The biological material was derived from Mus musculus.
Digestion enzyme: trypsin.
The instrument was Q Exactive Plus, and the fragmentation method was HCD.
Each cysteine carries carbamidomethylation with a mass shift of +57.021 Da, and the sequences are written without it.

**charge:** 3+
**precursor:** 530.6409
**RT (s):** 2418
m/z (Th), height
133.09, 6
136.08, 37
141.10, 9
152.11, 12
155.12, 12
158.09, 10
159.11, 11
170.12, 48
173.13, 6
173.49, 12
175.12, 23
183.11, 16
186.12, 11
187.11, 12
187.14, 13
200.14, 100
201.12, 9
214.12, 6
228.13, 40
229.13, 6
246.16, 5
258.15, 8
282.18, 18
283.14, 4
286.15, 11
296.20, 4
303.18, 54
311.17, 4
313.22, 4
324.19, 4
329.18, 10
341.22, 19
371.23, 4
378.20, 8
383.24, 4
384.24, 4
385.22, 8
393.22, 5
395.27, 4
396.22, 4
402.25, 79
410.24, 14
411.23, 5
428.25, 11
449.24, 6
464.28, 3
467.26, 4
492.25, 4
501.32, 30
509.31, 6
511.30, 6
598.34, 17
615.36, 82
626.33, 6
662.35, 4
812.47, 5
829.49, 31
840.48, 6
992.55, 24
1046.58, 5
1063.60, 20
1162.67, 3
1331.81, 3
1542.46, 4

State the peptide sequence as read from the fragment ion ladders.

Taking the precursor at m/z 530.6409 with its charge of 3+, we get a neutral mass of 1588.901 Da.

Stepping through the y ions from the C-terminus, beginning from water plus a proton (19.018):
y1 175.12: +156.10 = R
y2 246.16: +71.04 = A
y3 303.18: +57.02 = G
y4 402.25: +99.07 = V
y5 501.32: +99.07 = V
y6 615.36: +114.04 = N
y? 829.49: +214.13 = a gap, perhaps L/I + T
y? 992.55: +163.06 = Y
y? 1063.60: +71.05 = A
y? 1162.67: +99.07 = V
The last y ion falls 427.24 short of MH+, which corresponds to a gap, not read here

The b-ion series, read from the N-terminus, with a start of 1.007 (one proton):
b2 228.13: +227.12 = a gap, perhaps A + R, or L/I + N, or Q + V
b3 341.22: +113.09 = L/I
b4 428.25: +87.03 = S

These steps get as far as (227.12 Da)LSVAY(214.13 Da)NVVGAR, leaving the gaps open. L is written for L/I.

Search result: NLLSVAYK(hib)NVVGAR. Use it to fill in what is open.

NL accounts for the 227.12 gap (calc. 227.127).
K(hib) accounts for the 214.13 gap (calc. 214.132).
Its calculated mass is 1588.894 Da, and the precursor gives 1588.901.

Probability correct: 0.90
Peak labels:
- imm. Y, 136.08
- y1-NH3, 158.09
- internal-SV-CO, 159.11
- internal-LS-CO, 173.13
- y1, 175.12
- internal-LS-H2O, 183.11
- internal-NV-CO, 186.12
- internal-SV, 187.11
- a2, 200.14
- internal-LS, 201.12
- internal-NV, 214.12
- b2, 228.13
- y2-NH3, 229.13
- y2, 246.16
- internal-SVA, 258.15
- y3-NH3, 286.15
- y3, 303.18
- a3, 313.22
- b3-NH3, 324.19
- internal-K(hib)N, 329.18
- b3, 341.22
- internal-LSVA, 371.23
- internal-YK(hib), 378.20
- y4-H2O, 384.24
- y4-NH3, 385.22
- y4, 402.25
- b4-H2O, 410.24
- b4, 428.25
- internal-AYK(hib), 449.24
- y5, 501.32
- b5-H2O, 509.31
- y6-NH3, 598.34
- y6, 615.36
- y7-NH3, 812.47
- y7, 829.49
- y8, 992.55
- y9, 1063.60
- y10, 1162.67